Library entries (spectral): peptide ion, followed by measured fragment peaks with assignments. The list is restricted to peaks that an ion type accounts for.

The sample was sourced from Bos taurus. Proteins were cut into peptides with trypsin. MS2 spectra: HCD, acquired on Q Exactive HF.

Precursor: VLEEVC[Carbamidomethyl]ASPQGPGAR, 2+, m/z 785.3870
175.118 | 100.0 <y_1>
1000.456 | 88.2 <y_10>
840.420 | 80.1 <y_9>
682.360 | 63.5 <y_7>
1099.531 | 45.6 <y_11>
769.395 | 44.1 <y_8>
185.166 | 36.9 <a_2>
213.160 | 35.6 <b_2>
471.244 | 25.6 <b_4>
776.879 | 25.3 <prec-NH3^2>
Estimated confidence: 99%